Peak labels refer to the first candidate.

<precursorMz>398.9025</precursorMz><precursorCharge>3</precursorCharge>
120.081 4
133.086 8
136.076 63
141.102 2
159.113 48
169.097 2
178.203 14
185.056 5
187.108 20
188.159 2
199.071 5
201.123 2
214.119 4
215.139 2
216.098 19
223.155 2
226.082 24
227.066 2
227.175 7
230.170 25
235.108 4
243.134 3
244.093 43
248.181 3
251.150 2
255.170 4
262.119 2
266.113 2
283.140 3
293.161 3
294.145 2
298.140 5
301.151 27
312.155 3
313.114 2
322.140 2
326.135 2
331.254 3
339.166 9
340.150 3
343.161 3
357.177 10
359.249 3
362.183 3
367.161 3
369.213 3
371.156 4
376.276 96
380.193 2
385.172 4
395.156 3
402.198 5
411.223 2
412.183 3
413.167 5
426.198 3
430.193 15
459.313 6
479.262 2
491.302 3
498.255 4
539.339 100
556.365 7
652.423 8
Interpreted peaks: 539.339 -> y2 | 376.276 -> y1 | 136.076 -> immonium Y | 159.113 -> a2 | 244.093 -> int NE | 301.151 -> b3 | 230.170 -> intact tag | 226.082 -> int NE-H2O | 187.108 -> b2 | 216.098 -> int NE-CO | 430.193 -> b4 | 357.177 -> int NEL | 339.166 -> int NEL-H2O | 652.423 -> y3 | 227.175 -> int LI | 402.198 -> a4 | 413.167 -> b4-NH3 | 214.119 -> int VN | 243.134 -> int EL | 412.183 -> b4-H2O | 359.249 -> y1-NH3 | 343.161 -> int VNE | 283.140 -> b3-H2O | 169.097 -> b2-H2O | 215.139 -> int EL-CO
Sequences that fit:
1) SVNELIYK[+229.1629] (prob. 0.99)
PTMs: a TMT 6/10/11-plex tag on K8
Formula: C52[13C]4H92N11[15N]O16
Mass error: -0.2 ppm
Explained intensity: 80%
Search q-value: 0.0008
From protein: Large ribosomal subunit protein uL30 (Rpl7, P14148)
Residues: 171-178
Taxon: Mus musculus
Stretches of unproven order: S1-V2

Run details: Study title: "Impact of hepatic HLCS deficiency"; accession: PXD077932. The sample was taken from Mus musculus. Experimental condition: run type: fraction series; material: liver; genotype: Hlcs floxed; time: 24 h fasted; tmt mix: eGFP-injected control and iCre-injected Hlcs liver knockout; fraction: 16. Enzymatic digestion was performed using trypsin. Run on Orbitrap Fusion Lumos, fragmented with HCD.